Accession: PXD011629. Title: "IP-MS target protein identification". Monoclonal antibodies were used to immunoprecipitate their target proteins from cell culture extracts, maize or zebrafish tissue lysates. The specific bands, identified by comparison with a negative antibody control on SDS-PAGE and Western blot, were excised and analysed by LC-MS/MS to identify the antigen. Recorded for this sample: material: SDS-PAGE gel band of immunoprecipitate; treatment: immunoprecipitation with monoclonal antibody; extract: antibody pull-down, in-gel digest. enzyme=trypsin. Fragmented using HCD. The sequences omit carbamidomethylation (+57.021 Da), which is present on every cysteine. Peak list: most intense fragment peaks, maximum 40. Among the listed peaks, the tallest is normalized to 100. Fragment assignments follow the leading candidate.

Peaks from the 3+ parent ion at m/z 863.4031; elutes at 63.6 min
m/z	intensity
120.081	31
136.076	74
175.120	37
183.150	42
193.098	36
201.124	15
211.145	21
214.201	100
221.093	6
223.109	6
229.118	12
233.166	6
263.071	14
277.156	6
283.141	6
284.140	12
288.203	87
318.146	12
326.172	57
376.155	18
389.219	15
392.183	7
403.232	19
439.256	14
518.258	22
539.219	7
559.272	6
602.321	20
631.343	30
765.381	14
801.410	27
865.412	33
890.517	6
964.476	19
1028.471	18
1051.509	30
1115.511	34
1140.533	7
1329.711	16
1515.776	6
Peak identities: [(288.203, "y2"), (136.076, "Y immonium"), (326.172, "int(PID)"), (183.150, "int(PI-CO)"), (175.120, "y1"), (193.098, "a2"), (1115.511, "y9"), (865.412, "y7"), (631.343, "y5"), (1051.509, "y9-CH4SO"), (801.410, "y7-CH4SO"), (518.258, "y4"), (211.145, "int(PI)"), (602.321, "int(PIDLY)"), (964.476, "y8-CH4SO"), (403.232, "y3"), (1028.471, "y8"), (376.155, "int(LM[Oxidation]D)"), (201.124, "int(LS)"), (439.256, "int(PIDL)"), (765.381, "int(PIDLYY)"), (263.071, "int(M[Oxidation]D)"), (229.118, "int(ID)"), (318.146, "b3"), (539.219, "int(YLM[Oxidation]D)"), (392.183, "int(DLY)"), (277.156, "int(LY)"), (221.093, "b2")]
Top hit: GYPIDLYYLM[Oxidation]DLSYSM[Oxidation]LDDLR [99%]
Error: +0.5 ppm
Intensity explained: 77%
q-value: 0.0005
Source protein: Integrin beta-2 (ITGB2, P05107)
Location: 124-144
Precursor neutral mass: 2587.187 Da
Order not fixed by the main ion series: G1-Y2, I4-L12, S15-M16